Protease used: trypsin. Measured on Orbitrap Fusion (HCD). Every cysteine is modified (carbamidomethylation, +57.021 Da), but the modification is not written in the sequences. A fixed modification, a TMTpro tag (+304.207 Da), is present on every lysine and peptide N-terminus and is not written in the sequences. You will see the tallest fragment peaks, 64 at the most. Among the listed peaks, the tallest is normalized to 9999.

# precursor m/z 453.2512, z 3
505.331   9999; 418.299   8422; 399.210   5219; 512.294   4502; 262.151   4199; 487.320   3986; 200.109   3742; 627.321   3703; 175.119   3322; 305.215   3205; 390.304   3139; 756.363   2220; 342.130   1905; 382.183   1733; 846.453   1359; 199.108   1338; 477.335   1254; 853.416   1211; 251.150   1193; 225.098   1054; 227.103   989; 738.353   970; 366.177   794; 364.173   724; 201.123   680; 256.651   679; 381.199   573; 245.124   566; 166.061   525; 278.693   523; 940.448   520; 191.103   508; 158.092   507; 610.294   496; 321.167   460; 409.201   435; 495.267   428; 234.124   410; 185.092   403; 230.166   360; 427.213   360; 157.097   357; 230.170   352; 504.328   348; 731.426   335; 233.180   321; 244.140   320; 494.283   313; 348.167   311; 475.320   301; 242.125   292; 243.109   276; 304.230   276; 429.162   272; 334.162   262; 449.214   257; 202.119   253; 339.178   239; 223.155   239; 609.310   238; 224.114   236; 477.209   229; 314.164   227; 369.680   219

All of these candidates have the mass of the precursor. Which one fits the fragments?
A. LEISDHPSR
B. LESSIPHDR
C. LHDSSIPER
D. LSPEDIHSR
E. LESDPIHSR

D, i.e. LSPEDIHSR.

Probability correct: 0.99
Peak labels: 505.33: b2; 418.30: b1; 399.21: y3; 512.29: y4; 262.15: y2; 487.32: b2-H2O; 200.11: y3++; 627.32: y5; 175.12: y1; 305.22: whole tag; 390.30: a1; 756.36: y6; 342.13: internal PED; 382.18: y3-NH3; 846.45: b5; 199.11: internal PE-CO; 477.34: a2; 853.42: y7; 251.15: internal IH; 225.10: internal HS; 227.10: internal PE; 738.35: y6-H2O; 366.18: internal DIH; 256.65: y4++; 381.20: y3-H2O; 245.12: y2-NH3; 940.45: y8; 191.10: y3-H2O++; 158.09: y1-NH3; 610.29: y5-NH3; 495.27: y4-NH3; 185.09: internal SP; 427.21: y7++; 157.10: internal SP-CO; 731.43: b4; 244.14: y2-H2O; 494.28: y4-H2O; 429.16: internal SPED; 223.16: internal IH-CO; 609.31: y5-H2O; 314.16: y5++; 369.68: y6-H2O++